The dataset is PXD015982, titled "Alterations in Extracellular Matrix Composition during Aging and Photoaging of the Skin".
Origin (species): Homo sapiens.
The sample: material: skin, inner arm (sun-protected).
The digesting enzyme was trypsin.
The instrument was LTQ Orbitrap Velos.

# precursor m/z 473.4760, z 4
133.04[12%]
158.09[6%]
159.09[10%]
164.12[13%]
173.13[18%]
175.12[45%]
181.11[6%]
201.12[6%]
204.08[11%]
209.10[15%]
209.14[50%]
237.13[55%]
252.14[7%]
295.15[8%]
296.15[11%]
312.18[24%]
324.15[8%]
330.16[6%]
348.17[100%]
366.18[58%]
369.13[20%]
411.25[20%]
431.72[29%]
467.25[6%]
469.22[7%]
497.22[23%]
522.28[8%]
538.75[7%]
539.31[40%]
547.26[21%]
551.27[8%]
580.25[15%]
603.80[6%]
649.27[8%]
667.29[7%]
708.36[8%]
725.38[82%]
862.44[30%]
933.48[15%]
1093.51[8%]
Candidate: HVEMTSLC[Carbamidomethyl]AHWQVHR
Chance of being right: 99%
PTMs: carbamidomethylation on C8 | Molecular formula: C81H123N27O22S2 | Error: -1.5 ppm | Organism: Homo sapiens
Ions assigned: 175.12 (y1 +R) | 312.18 (y2 +H) | 411.25 (y3 +V) | 539.31 (y4 +Q) | 725.38 (y5 +W) | 862.44 (y6 +H) | 431.72 (y6++) | 933.48 (y7 +A) | 467.25 (y7++) | 1093.51 (y8 +C[Carbamidomethyl]) | 547.26 (y8++) | 603.80 (y9++ +L) | 237.13 (b2 +HV) | 366.18 (b3 +E) | 497.22 (b4 +M) | 158.09 (y1-NH3) | 295.15 (y2-NH3) | 522.28 (y4-NH3) | 708.36 (y5-NH3) | 538.75 (y8-NH3++) | 348.17 (b3-H2O) | 580.25 (b5-H2O) | 667.29 (b6-H2O) | 209.14 (a2) | 469.22 (precursor-NH3++++) | 173.13 (internal SL-CO) | 181.11 (internal AH-CO) | 201.12 (internal SL) | 209.10 (internal AH) | 296.15 (internal HW-CO) | 324.15 (internal HW) | 369.13 (internal C[Carbamidomethyl]AH) | 551.27 (internal HWQV) | 133.04 (immonium C(cam)) | 159.09 (immonium W)